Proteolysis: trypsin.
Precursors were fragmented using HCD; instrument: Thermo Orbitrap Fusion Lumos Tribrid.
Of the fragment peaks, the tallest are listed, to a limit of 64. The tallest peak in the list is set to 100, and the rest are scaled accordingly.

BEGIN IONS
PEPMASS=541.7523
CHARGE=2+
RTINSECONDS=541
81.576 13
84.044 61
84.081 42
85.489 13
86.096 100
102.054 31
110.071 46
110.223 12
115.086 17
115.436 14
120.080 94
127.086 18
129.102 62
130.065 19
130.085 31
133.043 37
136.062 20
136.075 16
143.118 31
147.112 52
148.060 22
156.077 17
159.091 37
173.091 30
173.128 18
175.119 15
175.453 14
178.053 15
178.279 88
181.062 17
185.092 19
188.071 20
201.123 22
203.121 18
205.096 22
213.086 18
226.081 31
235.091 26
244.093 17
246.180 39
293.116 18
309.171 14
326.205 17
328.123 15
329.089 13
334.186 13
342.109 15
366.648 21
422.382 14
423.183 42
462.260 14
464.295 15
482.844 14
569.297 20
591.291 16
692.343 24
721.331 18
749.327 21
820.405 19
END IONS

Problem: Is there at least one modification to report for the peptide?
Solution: Modifications to report: none.

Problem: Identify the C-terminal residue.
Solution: Lysine, K.

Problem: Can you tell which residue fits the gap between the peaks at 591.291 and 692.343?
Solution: The difference is 101.052, which corresponds to threonine (T), residue mass 101.048.

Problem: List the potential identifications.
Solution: ENFTETDVK
Confidence in the match: very strong

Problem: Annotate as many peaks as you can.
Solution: imm E-18 84.044, imm K-17 84.081, a1 102.054, imm F 120.080, y1-18 129.102, y1-17 130.085, y1 147.112, b2-18 226.081, b2 244.093, y2 246.180, y4 462.260, y5 591.291, y6 692.343

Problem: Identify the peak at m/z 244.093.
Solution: m/z 244.093: b2, the first 2 residues (EN), charge 1+.

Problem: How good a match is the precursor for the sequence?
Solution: By calculation the m/z is 541.7537, which means an error of -2.5 ppm.